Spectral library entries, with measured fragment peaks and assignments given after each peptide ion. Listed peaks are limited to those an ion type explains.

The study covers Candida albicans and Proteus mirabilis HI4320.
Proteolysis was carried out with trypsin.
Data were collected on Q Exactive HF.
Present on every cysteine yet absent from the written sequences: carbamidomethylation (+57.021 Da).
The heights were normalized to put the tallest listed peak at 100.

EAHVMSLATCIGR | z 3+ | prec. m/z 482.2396
[133.043, 21] <C(cam) immonium>
[158.092, 31] <y1-NH3>
[173.092, 21] <a2>
[175.119, 54] <y1>
[209.140, 12] <internal HV-CO>
[215.114, 23] <y2-NH3>
[232.140, 81] <y2>
[237.135, 21] <internal HV>
[262.087, 22] <internal TC>
[320.135, 48] <b3-H2O>
[338.144, 100] <b3>
[345.225, 71] <y3>
[419.204, 31] <b4-H2O>
[437.215, 52] <b4>
[505.257, 79] <y4>
[568.255, 24] <b5>
[606.301, 95] <y5>
[637.275, 45] <b6-H2O>
[655.288, 32] <b6>
[659.330, 39] <y6-H2O>
[677.341, 31] <y6>
Certainty: 0.99

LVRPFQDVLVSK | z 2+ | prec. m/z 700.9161
[120.081, 16] <F immonium>
[129.102, 53] <y1-H2O>
[130.087, 23] <y1-NH3>
[147.113, 31] <y1>
[185.165, 21] <a2>
[213.160, 11] <b2>
[216.134, 16] <y2-H2O>
[234.145, 65] <y2>
[333.213, 18] <y3>
[369.261, 18] <b3>
[428.738, 10] <b7²⁺>
[488.212, 11] <internal PFQD>
[856.467, 100] <b7>
[955.536, 50] <b8>
[1040.624, 25] <a9>
[1068.622, 43] <b9>
[1139.696, 29] <a10>
[1167.688, 13] <b10>
Certainty: 0.99

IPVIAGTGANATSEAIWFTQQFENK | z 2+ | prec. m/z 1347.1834
[120.081, 8] <F immonium>
[129.102, 10] <y1-H2O>
[159.092, 6] <W immonium>
[169.133, 28] <internal PV-CO>
[183.149, 19] <a2>
[197.129, 51] <internal PV>
[211.144, 48] <b2>
[230.113, 8] <internal TQ>
[244.129, 6] <y2-NH3>
[261.156, 16] <y2>
[277.119, 6] <internal FE>
[282.217, 9] <a3>
[292.203, 7] <b3-H2O>
[310.212, 100] <b3>
[340.163, 6] <internal TQQ-H2O>
[358.173, 12] <internal TQQ>
[372.188, 9] <y3-H2O>
[381.250, 35] <internal PVIA>
[390.197, 5] <y3>
[395.302, 19] <a4>
[423.297, 22] <b4>
[438.272, 9] <internal PVIAG>
[494.334, 15] <b5>
[505.240, 8] <internal FTQQ>
[537.267, 21] <y4>
[647.311, 7] <y5-H2O>
[648.302, 12] <y5-NH3>
[665.324, 12] <y5>
[776.362, 8] <y6-NH3>
[793.377, 10] <y6>
[894.429, 25] <y7>
[1041.499, 21] <y8>
[1227.580, 24] <y9>
Certainty: 0.99